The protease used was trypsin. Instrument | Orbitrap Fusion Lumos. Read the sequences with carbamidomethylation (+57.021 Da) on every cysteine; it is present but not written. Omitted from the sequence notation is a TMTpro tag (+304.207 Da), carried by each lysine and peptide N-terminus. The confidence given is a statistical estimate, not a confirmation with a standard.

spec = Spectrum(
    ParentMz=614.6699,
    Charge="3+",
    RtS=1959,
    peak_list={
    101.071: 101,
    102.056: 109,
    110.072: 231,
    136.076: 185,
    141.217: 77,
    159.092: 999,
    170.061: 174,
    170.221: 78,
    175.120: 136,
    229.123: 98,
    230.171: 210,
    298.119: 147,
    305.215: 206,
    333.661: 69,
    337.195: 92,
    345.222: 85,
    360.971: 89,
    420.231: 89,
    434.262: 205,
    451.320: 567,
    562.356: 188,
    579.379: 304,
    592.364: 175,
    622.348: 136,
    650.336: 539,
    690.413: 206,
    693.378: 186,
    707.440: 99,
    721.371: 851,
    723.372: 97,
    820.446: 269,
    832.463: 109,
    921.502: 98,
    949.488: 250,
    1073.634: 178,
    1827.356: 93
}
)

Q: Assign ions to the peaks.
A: 101.071 = immonium Q; 102.056 = immonium E; 159.092 = immonium W; 305.215 = intact tag; 434.262 = b1; 451.320 = y1; 562.356 = y2-NH3; 579.379 = y2; 622.348 = a3; 650.336 = b3; 690.413 = y3-NH3; 693.378 = a4; 707.440 = y3; 721.371 = b4; 820.446 = b5; 921.502 = precursor++; 949.488 = b6

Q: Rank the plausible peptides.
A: ESEAVEWQQK
Confidence in the match: very high, 99%

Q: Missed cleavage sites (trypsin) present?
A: No, none.

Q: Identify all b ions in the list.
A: b1, b3, b4, b5 and b6.